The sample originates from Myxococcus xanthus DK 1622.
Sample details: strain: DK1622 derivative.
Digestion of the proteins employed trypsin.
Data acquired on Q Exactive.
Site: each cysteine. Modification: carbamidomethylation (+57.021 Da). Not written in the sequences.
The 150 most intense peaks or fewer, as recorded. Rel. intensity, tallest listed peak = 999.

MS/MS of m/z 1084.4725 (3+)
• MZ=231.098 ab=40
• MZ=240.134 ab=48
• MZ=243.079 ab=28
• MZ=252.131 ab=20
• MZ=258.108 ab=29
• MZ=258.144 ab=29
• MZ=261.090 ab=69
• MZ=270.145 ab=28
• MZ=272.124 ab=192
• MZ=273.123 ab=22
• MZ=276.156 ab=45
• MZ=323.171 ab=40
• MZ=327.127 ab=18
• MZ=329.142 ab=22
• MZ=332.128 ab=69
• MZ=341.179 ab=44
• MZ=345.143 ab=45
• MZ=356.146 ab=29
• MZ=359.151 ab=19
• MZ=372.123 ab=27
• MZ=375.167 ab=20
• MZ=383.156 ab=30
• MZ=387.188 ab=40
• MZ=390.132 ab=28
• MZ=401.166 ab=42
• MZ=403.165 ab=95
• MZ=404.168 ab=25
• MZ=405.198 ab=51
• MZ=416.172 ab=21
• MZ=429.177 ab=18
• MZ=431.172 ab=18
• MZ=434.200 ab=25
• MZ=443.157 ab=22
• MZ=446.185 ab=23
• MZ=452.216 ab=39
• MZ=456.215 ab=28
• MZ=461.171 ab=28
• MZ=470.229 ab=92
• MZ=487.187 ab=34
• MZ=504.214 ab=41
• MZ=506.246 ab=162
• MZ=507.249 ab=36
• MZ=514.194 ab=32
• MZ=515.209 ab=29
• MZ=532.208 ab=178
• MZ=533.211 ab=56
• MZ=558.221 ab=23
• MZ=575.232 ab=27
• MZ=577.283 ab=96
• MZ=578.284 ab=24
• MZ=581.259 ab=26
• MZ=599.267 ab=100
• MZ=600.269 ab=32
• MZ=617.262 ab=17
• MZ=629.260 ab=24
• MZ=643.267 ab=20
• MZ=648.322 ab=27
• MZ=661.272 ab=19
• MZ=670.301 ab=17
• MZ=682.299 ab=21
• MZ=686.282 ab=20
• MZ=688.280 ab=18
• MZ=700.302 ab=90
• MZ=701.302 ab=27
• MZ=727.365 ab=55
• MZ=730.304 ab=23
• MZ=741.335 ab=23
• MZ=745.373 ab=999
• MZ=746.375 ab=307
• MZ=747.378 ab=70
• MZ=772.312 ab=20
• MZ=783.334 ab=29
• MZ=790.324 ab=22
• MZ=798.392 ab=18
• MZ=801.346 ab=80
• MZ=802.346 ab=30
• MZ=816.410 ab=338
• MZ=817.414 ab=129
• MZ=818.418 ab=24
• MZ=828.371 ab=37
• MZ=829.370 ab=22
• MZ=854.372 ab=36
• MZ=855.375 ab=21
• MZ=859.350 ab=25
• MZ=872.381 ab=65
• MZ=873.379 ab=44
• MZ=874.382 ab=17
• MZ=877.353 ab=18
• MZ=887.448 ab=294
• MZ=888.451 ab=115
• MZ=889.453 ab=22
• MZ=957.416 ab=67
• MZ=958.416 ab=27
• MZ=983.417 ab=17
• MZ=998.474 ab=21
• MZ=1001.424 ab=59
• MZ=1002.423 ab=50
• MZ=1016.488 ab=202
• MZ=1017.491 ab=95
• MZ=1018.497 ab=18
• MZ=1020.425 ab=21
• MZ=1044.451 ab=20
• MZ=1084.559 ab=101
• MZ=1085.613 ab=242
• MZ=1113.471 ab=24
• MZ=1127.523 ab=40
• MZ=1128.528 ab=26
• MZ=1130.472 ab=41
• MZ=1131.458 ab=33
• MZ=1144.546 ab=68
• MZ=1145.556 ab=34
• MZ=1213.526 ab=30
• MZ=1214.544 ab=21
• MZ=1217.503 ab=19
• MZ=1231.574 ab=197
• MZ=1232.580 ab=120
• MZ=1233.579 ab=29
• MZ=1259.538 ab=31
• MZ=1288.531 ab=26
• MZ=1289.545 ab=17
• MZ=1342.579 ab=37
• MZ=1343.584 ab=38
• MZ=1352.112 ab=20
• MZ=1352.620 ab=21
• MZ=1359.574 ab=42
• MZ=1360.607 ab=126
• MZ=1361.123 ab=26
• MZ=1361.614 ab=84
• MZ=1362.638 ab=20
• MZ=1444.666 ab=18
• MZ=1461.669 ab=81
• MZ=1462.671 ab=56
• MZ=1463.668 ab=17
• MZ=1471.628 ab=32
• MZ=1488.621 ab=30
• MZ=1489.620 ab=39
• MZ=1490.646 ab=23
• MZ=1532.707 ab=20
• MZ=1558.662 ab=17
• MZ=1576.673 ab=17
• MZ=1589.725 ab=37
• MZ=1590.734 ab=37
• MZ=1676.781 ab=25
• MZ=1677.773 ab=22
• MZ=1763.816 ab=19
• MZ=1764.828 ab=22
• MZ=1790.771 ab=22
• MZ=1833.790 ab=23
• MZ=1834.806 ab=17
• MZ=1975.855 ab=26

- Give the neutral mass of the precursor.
  3250.396 Da, the result of (m/z minus 1.00728) times 3.

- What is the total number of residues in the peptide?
  Length: 33 residues.

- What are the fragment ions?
  231.10	int. ET
240.13	int. AAP
243.08	int. EM-H2O
258.11	int. QE
258.14	y2-H2O
261.09	int. EM
270.15	int. PAT
272.12	b3
276.16	y2
327.13	int. ESQ-H2O
332.13	int. AEM
341.18	int. PATA
345.14	int. ESQ
372.12	int. EME-H2O
375.17	a4
387.19	y3-H2O
390.13	int. EME
403.17	b4
404.17	b4 iso1
405.20	y3
446.19	int. TESQ
461.17	int. AEME
487.19	int. EMEP
504.21	a5
506.25	y4
507.25	y4 iso1
514.19	b5-H2O
532.21	b5
533.21	b5 iso1
577.28	y5
578.28	y5 iso1
599.27	int. PATAEE
600.27	int. PATAEE iso1
629.26	b6
648.32	y6
700.30	b7
701.30	b7 iso1
727.37	y7-H2O
745.37	y7
746.38	y7 iso1
747.38	y7 iso2
783.33	b8-H2O
798.39	y8-H2O
801.35	b8
802.35	b8 iso1
816.41	y8
817.41	y8 iso1
818.42	y8 iso2
854.37	b9-H2O
855.38	b9-H2O iso1
872.38	b9
873.38	b9 iso1
874.38	b9 iso2
887.45	y9
888.45	y9 iso1
889.45	y9 iso2
983.42	b10-H2O
998.47	y10-H2O
1001.42	b10
1002.42	b10 iso1
1016.49	y10
1017.49	y10 iso1
1018.50	y10 iso2
1127.52	y11-NH3
1128.53	y11-NH3 iso1
1130.47	b11
1144.55	y11
1145.56	y11 iso1
1231.57	y12
1232.58	y12 iso1
1233.58	y12 iso2
1288.53	b13
1289.55	b13 iso1
1359.57	b14
1461.67	y14
1462.67	y14 iso1
1463.67	y14 iso2
1488.62	b15
1489.62	b15 iso1
1490.65	y30(2+)
1532.71	y15
1589.73	y16
1590.73	y16 iso1

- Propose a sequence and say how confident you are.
  AAEMEPATAEETGAESSGATESQEAAPAATEEK - secure

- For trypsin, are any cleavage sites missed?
  No site was missed.